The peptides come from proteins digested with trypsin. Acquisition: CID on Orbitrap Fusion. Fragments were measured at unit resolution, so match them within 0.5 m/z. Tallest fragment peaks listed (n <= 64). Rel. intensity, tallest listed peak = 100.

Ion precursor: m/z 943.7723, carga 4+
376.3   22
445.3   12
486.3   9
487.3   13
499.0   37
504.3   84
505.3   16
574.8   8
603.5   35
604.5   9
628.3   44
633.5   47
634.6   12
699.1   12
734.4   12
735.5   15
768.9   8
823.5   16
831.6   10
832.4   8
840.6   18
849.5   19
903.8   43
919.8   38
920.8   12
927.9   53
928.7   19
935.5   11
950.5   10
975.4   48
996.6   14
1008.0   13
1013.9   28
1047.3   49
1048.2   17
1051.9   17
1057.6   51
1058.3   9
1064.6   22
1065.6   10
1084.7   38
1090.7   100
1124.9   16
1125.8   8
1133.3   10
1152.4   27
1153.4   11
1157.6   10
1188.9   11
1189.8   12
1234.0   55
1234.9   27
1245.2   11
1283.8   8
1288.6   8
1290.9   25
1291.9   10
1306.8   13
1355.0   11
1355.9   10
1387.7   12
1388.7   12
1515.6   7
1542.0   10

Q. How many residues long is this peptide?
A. Number of residues: 27.

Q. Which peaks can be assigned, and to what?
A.
y1	376.3
b2	445.3
y2-H2O	486.3
y2-NH3	487.3
b7++	499.0
y2	504.3
y2 isotope	505.3
y3	603.5
y3 isotope	604.5
b11++	699.1
y4	734.4
y10++	735.5
y12++	840.6
y5	849.5
y6	950.5
b7	996.6
b15++	1047.3
y7	1064.6
y15++	1124.9
b17++	1152.4
y16++	1188.9
b18++	1234.0
y17++	1245.2
b10	1283.8
y9-H2O	1288.6
b19++	1290.9
b20++	1355.0
y20++	1388.7

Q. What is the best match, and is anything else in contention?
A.
- (tmt)-SQPLQNVSTVLQK(tmt)PNPLYNQNTDMVQK(tmt): 0.99

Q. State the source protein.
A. Isoform 2 of Clathrin interactor 1 (CLINT1, Q14677-2), residues 441 to 467.

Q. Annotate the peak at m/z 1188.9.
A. Ion y16++ is the peak at m/z 1188.9: the last 16 residues (QKPNPLYNQNTDMVQK), charge 2+.

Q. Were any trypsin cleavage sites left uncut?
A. No missed cleavages.